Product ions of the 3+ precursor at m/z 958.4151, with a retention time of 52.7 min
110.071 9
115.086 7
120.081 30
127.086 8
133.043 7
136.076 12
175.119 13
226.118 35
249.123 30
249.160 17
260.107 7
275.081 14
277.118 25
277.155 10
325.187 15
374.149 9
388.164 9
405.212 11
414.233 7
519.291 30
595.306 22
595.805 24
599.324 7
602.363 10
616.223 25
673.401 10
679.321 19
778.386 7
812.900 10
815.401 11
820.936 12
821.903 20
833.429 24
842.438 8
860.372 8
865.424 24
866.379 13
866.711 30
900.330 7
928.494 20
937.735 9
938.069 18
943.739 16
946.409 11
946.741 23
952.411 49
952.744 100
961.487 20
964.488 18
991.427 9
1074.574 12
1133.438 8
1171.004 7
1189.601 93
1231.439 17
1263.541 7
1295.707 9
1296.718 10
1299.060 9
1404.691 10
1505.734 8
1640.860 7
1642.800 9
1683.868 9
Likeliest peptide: FEAGQMEVWDHTSNELQC(+57.02)AGVTVAR + a calcium ion in place of two protons (+37.947 Da) (site open)
Confidence: 90%
Fragment matches: 952.744 -> precursor-NH3+++ | 952.411 -> precursor-H2O+++ | 249.123 -> a(2) | 120.081 -> F immonium | 866.711 -> y(23)+++ isotope | 277.118 -> b(2) | 833.429 -> y(8) | 821.903 -> y(15)++ | 961.487 -> y(9) | 1231.439 -> b(10) | 866.379 -> y(23)+++ | 175.119 -> y(1) | 1074.574 -> y(10) | 1404.691 -> y(13) | 602.363 -> y(6) | 812.900 -> y(15)-H2O++ | 673.401 -> y(7) | 1299.060 -> y(23)++ | 388.164 -> int. AGQM | 110.071 -> H immonium | 1642.800 -> y(15) | 991.427 -> y(17)++ | 1505.734 -> y(14) | 1263.541 -> y(22)++ | 1171.004 -> y(20)++ | 133.043 -> C(cam) immonium | 260.107 -> int. QM | 900.330 -> b(15)++

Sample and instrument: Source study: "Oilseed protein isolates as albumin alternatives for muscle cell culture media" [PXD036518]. The sample: organism: Brassica napus; material: rapeseed protein isolate; extract: alkaline extraction, acid precipitation, soluble at pH 7.2, ultrafiltration 3 kDa. The proteins were cleaved with trypsin. Spectra from Orbitrap Exploris 480, fragmentation method HCD.